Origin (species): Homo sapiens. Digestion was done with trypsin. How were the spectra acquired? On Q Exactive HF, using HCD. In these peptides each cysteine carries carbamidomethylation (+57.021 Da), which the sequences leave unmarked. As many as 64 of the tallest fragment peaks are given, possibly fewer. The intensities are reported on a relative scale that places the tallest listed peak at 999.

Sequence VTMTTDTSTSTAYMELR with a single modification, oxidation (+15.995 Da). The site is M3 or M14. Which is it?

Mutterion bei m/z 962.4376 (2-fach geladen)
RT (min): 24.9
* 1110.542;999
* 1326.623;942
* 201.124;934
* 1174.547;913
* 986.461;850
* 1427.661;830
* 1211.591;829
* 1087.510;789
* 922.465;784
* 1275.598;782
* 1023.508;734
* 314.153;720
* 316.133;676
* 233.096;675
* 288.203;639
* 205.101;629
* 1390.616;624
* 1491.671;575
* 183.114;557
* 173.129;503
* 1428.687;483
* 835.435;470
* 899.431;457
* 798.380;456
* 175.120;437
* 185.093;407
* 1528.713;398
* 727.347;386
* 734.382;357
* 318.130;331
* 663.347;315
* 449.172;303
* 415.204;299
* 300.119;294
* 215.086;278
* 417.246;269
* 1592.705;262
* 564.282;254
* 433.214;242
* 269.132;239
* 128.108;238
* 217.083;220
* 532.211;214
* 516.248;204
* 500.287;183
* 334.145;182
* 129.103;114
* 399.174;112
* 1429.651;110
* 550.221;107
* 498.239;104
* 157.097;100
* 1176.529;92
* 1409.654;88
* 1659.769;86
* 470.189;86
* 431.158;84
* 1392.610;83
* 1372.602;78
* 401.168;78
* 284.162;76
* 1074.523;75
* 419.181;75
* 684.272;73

The modification resides on M14; written in full, VTMTTDTSTSTAYM(+15.99)ELR. Take y8 at 986.461, y9 at 1087.510 and y10 at 1174.547: this evidence fits M14 and not M3.

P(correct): 0.99
Labelled peaks: 1110.542 [y10-CH4SO], 1326.623 [y12-CH4SO], 201.124 [b2], 1174.547 [y10], 986.461 [y8], 1427.661 [y13-CH4SO], 1211.591 [y11-CH4SO], 1087.510 [y9], 922.465 [y8-CH4SO], 1275.598 [y11], 1023.508 [y9-CH4SO], 314.153 [b3-H2O], 316.133 [internal TMT-H2O], 233.096 [internal TM], 288.203 [y2], 205.101 [internal TM-CO], 1390.616 [y12], 1491.671 [y13], 183.114 [b2-H2O], 173.129 [a2], 835.435 [y7-CH4SO], 899.431 [y7], 798.380 [y6], 175.120 [y1], 1528.713 [y14-CH4SO], 727.347 [y5], 734.382 [y6-CH4SO], 318.130 [internal TTD], 663.347 [y5-CH4SO], 449.172 [internal MTTD], 415.204 [b4-H2O], 300.119 [internal TTD-H2O], 215.086 [internal TM-H2O], 417.246 [y3], 1592.705 [y14], 564.282 [y4], 433.214 [b4], 217.083 [internal TD], 516.248 [b5-H2O], 500.287 [y4-CH4SO], 334.145 [internal TMT], 1372.602 [y12-H2O], 419.181 [internal TTDT]